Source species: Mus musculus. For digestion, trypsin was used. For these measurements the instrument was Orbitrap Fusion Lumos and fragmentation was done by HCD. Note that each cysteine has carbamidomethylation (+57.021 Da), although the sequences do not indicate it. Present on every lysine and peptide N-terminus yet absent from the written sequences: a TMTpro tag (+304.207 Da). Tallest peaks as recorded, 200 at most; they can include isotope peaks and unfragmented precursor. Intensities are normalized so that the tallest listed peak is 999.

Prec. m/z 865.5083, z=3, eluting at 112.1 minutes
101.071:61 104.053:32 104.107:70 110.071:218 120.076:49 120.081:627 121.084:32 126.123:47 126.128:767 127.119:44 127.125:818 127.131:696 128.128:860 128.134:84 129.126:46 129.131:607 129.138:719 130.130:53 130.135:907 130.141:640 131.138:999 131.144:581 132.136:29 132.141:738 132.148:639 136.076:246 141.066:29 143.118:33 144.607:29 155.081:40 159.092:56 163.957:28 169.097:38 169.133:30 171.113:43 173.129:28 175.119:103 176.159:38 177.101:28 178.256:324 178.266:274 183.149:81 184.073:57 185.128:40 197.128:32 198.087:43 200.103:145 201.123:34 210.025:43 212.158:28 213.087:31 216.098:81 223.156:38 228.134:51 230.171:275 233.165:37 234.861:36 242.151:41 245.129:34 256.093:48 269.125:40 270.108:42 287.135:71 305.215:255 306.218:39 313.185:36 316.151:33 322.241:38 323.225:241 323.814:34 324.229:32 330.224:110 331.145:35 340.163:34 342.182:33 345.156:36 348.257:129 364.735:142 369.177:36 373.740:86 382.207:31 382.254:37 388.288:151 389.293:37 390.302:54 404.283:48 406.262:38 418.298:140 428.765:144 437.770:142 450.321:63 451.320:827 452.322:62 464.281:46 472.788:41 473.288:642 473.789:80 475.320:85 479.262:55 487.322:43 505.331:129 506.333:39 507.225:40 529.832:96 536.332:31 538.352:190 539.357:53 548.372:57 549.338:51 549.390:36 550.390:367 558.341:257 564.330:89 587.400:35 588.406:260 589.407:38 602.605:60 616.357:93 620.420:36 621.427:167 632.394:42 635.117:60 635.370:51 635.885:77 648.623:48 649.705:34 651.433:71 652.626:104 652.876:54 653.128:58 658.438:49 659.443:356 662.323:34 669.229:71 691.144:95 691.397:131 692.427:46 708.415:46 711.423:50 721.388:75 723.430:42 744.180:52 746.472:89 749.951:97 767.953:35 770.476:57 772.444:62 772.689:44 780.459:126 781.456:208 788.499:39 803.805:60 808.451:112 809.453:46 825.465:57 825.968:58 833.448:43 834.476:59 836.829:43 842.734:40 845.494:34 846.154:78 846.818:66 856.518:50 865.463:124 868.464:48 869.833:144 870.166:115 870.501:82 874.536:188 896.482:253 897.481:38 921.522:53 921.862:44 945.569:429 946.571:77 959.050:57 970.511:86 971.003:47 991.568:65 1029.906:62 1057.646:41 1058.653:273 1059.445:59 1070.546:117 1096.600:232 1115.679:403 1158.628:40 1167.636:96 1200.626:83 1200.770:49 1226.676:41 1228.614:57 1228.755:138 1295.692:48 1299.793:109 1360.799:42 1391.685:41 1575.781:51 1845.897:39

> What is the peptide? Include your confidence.
1) IGIASQALGIAQASLDCAVK (90%)

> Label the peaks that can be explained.
451.320 -> y1, 550.390 -> y2, 621.427 -> y3, 781.456 -> y4, 896.482 -> y5, 1096.600 -> y7, 1167.636 -> y8, 1295.692 -> y9, 825.465 -> y13^2, 418.298 -> b1, 475.320 -> b2, 588.406 -> b3, 659.443 -> b4, 746.472 -> b5, 874.536 -> b6, 945.569 -> b7, 1058.653 -> b8, 1115.679 -> b9, 1228.755 -> b10, 1299.793 -> b11, 856.518 -> b6-H2O, 390.302 -> a1, 1200.770 -> a10, 242.151 -> GIA internal, 269.125 -> ASQ-H2O internal, 287.135 -> ASQ internal, 313.185 -> QAL internal, 316.151 -> SLD internal, 331.145 -> CAV internal, 101.071 -> immonium Q, 305.215 -> cleaved tag, 126.123 -> tag reporter, 126.128 -> tag reporter, 127.119 -> tag reporter, 127.125 -> tag reporter, 127.131 -> tag reporter, 128.128 -> tag reporter, 128.134 -> tag reporter, 129.126 -> tag reporter, 129.131 -> tag reporter, 129.138 -> tag reporter, 130.130 -> tag reporter, 130.135 -> tag reporter, 130.141 -> tag reporter, 131.138 -> tag reporter, 131.144 -> tag reporter, 132.136 -> tag reporter, 132.141 -> tag reporter, 132.148 -> tag reporter, 306.218 -> cleaved tag M+1, 452.322 -> y1 M+1, 589.407 -> b3 M+1, 825.968 -> y13^2 M+1, 897.481 -> y5 M+1, 946.571 -> b7 M+1

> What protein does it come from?
Short-chain specific acyl-CoA dehydrogenase, mitochondrial (Acads, Q07417), residues 273 to 292.

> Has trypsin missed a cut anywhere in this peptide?
The peptide contains none.

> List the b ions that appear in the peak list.
b1, b2, b3, b4, b5, b6, b7, b8, b9, b10 and b11.

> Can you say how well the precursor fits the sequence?
m/z calculated: 865.4992. Resulting error: +10.5 ppm.